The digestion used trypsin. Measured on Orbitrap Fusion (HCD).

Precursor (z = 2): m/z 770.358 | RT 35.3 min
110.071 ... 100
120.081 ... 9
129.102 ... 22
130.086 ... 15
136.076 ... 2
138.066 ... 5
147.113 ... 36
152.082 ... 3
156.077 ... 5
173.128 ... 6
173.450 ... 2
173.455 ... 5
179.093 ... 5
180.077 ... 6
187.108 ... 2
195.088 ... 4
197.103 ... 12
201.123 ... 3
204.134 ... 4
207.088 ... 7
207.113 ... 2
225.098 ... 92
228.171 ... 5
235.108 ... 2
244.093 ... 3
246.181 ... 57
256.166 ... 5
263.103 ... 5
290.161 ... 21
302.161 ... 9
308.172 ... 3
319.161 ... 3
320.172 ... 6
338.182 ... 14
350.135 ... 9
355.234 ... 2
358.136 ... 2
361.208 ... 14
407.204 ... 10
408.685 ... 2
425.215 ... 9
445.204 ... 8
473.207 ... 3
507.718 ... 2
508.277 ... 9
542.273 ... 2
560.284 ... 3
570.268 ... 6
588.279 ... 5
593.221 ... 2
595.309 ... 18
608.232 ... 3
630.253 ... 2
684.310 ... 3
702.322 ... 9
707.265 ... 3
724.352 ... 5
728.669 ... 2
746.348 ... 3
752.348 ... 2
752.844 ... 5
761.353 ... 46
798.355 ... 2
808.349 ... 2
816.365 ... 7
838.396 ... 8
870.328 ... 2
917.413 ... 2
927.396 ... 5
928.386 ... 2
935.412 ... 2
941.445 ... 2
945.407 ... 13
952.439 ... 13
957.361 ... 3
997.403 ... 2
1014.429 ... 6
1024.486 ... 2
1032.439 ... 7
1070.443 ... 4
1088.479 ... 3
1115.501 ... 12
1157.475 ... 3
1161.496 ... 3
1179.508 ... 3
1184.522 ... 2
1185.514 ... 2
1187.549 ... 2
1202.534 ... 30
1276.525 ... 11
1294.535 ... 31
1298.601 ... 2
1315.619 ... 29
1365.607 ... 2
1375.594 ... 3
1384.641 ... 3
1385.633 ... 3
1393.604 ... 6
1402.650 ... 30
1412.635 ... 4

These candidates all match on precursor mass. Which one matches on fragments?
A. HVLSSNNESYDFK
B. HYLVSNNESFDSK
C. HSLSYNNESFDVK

Selected: C, HSLSYNNESFDVK.

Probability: 99%
Identified fragments:
m/z 110.071: imm H
m/z 225.098: b2
m/z 246.181: y2
m/z 761.353: p-H2O++
m/z 147.113: y1
m/z 1294.535: b11
m/z 1202.534: y10
m/z 1402.650: y12
m/z 1315.619: y11
m/z 129.102: y1-H2O
m/z 595.309: y5
m/z 130.086: y1-NH3
m/z 338.182: b3
m/z 361.208: y3
m/z 945.407: b8
m/z 952.439: y8
m/z 197.103: a2
m/z 1115.501: y9
m/z 1276.525: b11-H2O
m/z 407.204: b4-H2O
m/z 120.081: imm F
m/z 350.135: internal-SFD
m/z 508.277: y4
m/z 702.322: b6
m/z 425.215: b4
m/z 838.396: y7
m/z 207.088: b2-H2O
m/z 816.365: b7
m/z 1032.439: b9
m/z 570.268: b5-H2O
m/z 1393.604: b12
m/z 1014.429: b9-H2O
m/z 173.128: internal-SL-CO
m/z 320.172: b3-H2O
m/z 724.352: y6
m/z 588.279: b5
m/z 263.103: internal-FD
m/z 228.171: y2-H2O
m/z 927.396: b8-H2O
m/z 1385.633: y12-NH3
m/z 1179.508: b10
m/z 1161.496: b10-H2O
m/z 473.207: b8++
m/z 1375.594: b12-H2O
m/z 1384.641: y12-H2O
m/z 684.310: b6-H2O
m/z 201.123: internal-SL
m/z 560.284: a5
m/z 244.093: internal-NE
m/z 408.685: b7++
m/z 928.386: b8-NH3
m/z 1185.514: y10-NH3
m/z 507.718: b9-H2O++
m/z 935.412: y8-NH3
m/z 136.076: imm Y
m/z 207.113: internal-SF-CO
m/z 798.355: b7-H2O
m/z 235.108: internal-SF
m/z 1365.607: a12
m/z 1184.522: y10-H2O
m/z 917.413: a8
m/z 358.136: internal-NNE
m/z 1298.601: y11-NH3